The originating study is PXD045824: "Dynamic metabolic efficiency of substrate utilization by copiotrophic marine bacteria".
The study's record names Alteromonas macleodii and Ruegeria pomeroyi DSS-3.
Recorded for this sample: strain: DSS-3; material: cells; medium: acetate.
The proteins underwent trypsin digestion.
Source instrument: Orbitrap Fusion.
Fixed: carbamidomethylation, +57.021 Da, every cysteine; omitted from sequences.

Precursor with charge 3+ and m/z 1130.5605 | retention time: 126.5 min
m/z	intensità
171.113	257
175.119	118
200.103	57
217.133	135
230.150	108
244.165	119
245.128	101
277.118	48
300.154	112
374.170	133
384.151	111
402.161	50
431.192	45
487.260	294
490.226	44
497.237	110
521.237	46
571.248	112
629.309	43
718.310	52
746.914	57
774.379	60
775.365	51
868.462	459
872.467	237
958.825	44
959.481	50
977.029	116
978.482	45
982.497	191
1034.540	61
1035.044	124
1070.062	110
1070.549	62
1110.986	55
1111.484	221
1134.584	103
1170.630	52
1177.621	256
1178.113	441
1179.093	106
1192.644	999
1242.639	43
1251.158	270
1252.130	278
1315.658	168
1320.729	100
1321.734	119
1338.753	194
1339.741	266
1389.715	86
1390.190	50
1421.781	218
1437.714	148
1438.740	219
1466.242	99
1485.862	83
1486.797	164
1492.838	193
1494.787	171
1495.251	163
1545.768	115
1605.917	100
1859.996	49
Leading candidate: GIETGGPFEFSQADFEALATKPLNPNGLPNTR with an M+1 precursor
Match confidence: probable
Matched intensity: 66% | From protein: site-specific DNA-methyltransferase (adenine-specific) (SPO1926, Q5LS45) | Protein positions: 645-676 | Organism: Ruegeria pomeroyi
Peak identities: 175.12 [y1], 487.26 [y4], 868.46 [y8], 982.50 [y9], 1192.64 [y11], 1320.73 [y12], 1421.78 [y13], 1492.84 [y14], 746.91 [y14^2], 1605.92 [y15], 977.03 [y18^2], 1034.54 [y19^2], 1070.06 [y20^2], 1177.62 [y22^2], 1251.16 [y23^2], 1315.66 [y24^2], 1437.71 [y26^2], 1466.24 [y27^2], 171.11 [b2], 300.15 [b3], 1242.64 [y23-NH3^2], 497.24 [b6-H2O], 1252.13 [b24-H2O^2], 200.10 [int QA], 217.13 [int PF-CO], 230.15 [int TK], 245.13 [int PF], 277.12 [int FE], 374.17 [int PFE], 402.16 [int SQAD], 431.19 [int GPFE], 521.24 [int PFEF], 1035.04 [y19^2 isotope], 1178.11 [y22^2 isotope], 1321.73 [y12 isotope]